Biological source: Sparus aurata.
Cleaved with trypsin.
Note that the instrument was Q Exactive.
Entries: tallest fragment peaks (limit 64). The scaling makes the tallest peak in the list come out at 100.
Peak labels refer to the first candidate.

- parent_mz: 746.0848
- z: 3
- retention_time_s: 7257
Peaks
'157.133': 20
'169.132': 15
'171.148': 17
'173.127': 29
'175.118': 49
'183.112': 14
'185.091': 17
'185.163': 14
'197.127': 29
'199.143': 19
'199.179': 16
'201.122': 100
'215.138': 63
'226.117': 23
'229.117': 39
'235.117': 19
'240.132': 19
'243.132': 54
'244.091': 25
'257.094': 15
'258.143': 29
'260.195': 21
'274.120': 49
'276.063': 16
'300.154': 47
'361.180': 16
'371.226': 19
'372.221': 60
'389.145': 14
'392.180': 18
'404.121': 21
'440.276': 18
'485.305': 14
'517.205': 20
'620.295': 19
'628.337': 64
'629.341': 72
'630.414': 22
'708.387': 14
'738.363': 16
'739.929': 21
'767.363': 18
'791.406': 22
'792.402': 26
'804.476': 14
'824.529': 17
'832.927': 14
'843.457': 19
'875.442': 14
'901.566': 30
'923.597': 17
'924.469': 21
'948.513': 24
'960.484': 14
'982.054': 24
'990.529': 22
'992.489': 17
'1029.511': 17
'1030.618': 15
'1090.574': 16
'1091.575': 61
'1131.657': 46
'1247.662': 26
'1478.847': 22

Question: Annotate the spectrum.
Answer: [(260.195, "y2 +IK"), (630.414, "y6"), (901.566, "y9 +GTI"), (1131.657, "y11 +TE"), (1478.847, "y14 +PHI"), (739.929, "y14 2+"), (982.054, "y18 2+"), (708.387, "y19 3+ +C[Carbamidomethyl]"), (274.120, "b2 +LC[Carbamidomethyl]"), (389.145, "b3 +D"), (517.205, "b4 +Q"), (992.489, "b8"), (738.363, "b13-H2O 2+")]

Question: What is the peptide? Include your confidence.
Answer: LC[Carbamidomethyl]DQIKPHITEGTIGISLIK (0.99)